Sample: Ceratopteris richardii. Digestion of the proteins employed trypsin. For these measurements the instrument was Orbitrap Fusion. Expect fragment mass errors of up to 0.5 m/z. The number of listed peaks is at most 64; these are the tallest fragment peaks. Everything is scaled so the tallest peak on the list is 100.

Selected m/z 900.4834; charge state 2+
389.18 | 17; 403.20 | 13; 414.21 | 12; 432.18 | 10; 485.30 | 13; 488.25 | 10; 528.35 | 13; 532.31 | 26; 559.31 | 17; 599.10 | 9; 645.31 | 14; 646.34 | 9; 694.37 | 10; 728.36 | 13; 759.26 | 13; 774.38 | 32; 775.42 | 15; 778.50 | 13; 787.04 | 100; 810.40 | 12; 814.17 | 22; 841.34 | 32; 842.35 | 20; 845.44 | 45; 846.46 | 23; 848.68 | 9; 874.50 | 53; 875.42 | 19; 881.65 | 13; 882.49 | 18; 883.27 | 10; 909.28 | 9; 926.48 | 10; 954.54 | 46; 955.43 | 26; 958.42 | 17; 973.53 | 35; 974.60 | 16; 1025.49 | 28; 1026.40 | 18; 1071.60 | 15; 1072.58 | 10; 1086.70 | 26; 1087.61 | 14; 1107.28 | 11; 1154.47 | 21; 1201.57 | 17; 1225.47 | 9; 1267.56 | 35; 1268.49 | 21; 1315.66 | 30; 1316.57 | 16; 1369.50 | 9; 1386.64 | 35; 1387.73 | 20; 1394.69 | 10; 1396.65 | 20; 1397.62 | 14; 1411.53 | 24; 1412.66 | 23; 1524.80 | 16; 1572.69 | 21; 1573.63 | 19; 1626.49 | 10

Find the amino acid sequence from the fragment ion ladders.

Precursor record: m/z 900.4834 | charge 2+ | neutral mass 1798.952 Da.

y-ion series, C-terminus onward, starting at 19.018 (water plus a proton):
y(n) 389.18: +370.16 = an unresolved gap
y(n) 488.25: +99.07 = V
y(n) 559.31: +71.06 = A
y(n) 759.26: +199.95 = maybe A + E, or L/I + S, or T + V; order not shown
y(n) 874.50: +115.24 = D
y(n) 973.53: +99.03 = V
y(n) 1086.70: +113.17 = L/I
y(n) 1201.57: +114.87 = D
y(n) 1315.66: +114.09 = N
y(n) 1386.64: +70.98 = A
y(n) 1572.69: +186.05 = W
Remainder from the last y ion to MH+: 227.27 = maybe A + R, or K/Q + V, or L/I + N; order not shown

Stepping through the b ions from the N-terminus, beginning from a proton (1.007):
b(n) 414.21: +413.20 = an unresolved gap
b(n) 485.30: +71.09 = A
b(n) 599.10: +113.80 = N
b(n) 926.48: +327.38 = an unresolved gap
b(n) 1411.53: +485.05 = an unresolved gap
b(n) 1524.80: +113.27 = L/I
Gap from the last b ion to MH+ - H2O: 257.15 = maybe A + W, or C(+57.02) + P, or E + K/Q, or R + T; order not shown

Result: <227.27>WANDLVD<199.95>AVL<257.15>, incomplete where a mass is shown. Each L may be isoleucine.

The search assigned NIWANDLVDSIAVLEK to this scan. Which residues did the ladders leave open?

227.27 Da is NI, whose residues add up to 227.127.
199.95 Da is SI, whose residues add up to 200.116.
257.15 Da is EK, whose residues add up to 257.138.
Total: 1798.947 Da calculated, 1798.952 Da from the precursor.

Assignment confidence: secure, 98%
What each peak is:
y3: 389.18
b3: 414.21
b4: 485.30
y4: 488.25
y5: 559.31
b5: 599.10
y7: 759.26
y14(2+): 787.04
b7-NH3: 810.40
y8: 874.50
y8 M+1: 875.42
b8: 926.48
y9: 973.53
y9 M+1: 974.60
y10: 1086.70
y10 M+1: 1087.61
y11: 1201.57
y12: 1315.66
y12 M+1: 1316.57
y13: 1386.64
y13 M+1: 1387.73
b13-NH3: 1394.69
b13: 1411.53
b13 M+1: 1412.66
b14: 1524.80
y14: 1572.69
y14 M+1: 1573.63